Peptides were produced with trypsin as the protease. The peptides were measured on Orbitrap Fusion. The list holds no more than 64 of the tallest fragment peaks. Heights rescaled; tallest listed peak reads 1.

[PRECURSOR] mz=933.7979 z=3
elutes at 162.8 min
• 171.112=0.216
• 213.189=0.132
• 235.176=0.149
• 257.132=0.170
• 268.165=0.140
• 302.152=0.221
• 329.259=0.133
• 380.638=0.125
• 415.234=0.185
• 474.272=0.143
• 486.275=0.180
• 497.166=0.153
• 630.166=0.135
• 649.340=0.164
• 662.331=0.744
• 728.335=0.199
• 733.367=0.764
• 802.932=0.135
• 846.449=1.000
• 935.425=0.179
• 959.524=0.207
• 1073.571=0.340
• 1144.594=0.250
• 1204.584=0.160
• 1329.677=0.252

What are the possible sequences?
AVMIAYGSIYGNTENAANILAGMLADR
Estimated confidence: 99%
Also possible: n/a

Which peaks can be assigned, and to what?
171.112 is b2 | 302.152 is b3 | 415.234 is b4 | 474.272 is y4 | 486.275 is b5 | 649.340 is b6 | 662.331 is y6 | 733.367 is y7 | 846.449 is y8 | 959.524 is y9 | 1073.571 is y10 | 1144.594 is y11 | 1329.677 is y13